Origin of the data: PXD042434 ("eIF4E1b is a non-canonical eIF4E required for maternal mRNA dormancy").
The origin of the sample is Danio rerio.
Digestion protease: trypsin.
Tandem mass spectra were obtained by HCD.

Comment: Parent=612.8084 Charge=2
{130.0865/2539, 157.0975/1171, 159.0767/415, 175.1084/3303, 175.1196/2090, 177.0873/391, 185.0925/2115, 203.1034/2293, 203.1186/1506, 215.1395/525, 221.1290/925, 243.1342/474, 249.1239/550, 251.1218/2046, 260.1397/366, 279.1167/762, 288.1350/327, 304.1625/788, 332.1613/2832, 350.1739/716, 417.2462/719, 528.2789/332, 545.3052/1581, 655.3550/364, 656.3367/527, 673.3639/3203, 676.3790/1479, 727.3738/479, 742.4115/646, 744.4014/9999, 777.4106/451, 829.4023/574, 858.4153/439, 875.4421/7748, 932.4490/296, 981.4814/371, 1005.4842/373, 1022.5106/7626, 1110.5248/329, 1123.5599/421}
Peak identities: 744.4014 y6 | 875.4421 y7 | 1022.5106 y8 | 175.1084 a2 | 673.3639 y5 | 332.1613 b3-H2O | 203.1034 b2 | 185.0925 b2-H2O | 175.1196 y1 | 251.1218 internal FM-CO | 545.3052 y4 | 221.1290 internal TF-CO | 304.1625 y2 | 279.1167 internal FM | 417.2462 y3 | 350.1739 b3 | 249.1239 internal TF | 656.3367 y5-NH3 | 215.1395 internal LE-CO | 727.3738 y6-NH3 | 243.1342 internal LE | 858.4153 y7-NH3 | 1123.5599 y9 | 1005.4842 y8-NH3 | 655.3550 y5-H2O | 528.2789 y4-NH3
Likeliest peptide: TTFMAQQLER
Certainty: near certain
Chemical formula: C52H85N15O17S
Bonds covered: 9 of 9
Measured neutral mass: 1223.602 Da